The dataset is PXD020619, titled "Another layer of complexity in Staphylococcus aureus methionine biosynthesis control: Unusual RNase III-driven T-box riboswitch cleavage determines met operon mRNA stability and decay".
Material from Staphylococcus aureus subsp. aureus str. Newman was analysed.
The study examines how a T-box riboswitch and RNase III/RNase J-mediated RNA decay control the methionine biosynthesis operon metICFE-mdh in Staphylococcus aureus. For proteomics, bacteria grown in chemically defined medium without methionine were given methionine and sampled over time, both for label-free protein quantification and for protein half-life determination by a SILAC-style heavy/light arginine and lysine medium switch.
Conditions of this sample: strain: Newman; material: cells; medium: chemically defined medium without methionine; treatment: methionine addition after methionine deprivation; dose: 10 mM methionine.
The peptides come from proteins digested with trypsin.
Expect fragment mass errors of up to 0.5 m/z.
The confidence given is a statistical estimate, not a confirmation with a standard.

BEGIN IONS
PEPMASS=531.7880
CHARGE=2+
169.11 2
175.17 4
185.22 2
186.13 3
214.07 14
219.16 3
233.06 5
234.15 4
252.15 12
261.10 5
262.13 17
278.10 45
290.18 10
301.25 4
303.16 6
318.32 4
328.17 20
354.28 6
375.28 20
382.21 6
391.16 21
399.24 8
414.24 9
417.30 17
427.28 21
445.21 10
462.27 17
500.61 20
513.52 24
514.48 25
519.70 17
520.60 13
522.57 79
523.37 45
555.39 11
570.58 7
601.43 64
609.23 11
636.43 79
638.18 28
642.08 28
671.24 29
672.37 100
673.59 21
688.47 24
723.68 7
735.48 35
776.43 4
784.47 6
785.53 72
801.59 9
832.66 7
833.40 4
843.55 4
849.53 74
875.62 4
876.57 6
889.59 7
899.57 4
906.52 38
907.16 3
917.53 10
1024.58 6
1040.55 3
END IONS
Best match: (+57.02)-VGNVNFISR (moderate, 80%)
Neutral mass: 1061.561 Da
Marked peaks: [(175.17, "y(1)"), (262.13, "y(2)"), (375.28, "y(3)"), (636.43, "y(5)"), (735.48, "y(6)"), (849.53, "y(7)"), (906.52, "y(8)"), (214.07, "b(2)"), (328.17, "b(3)"), (427.28, "b(4)"), (688.47, "b(6)"), (801.59, "b(7)"), (889.59, "y(8)-NH3"), (784.47, "b(7)-NH3"), (186.13, "a(2)"), (399.24, "a(4)")]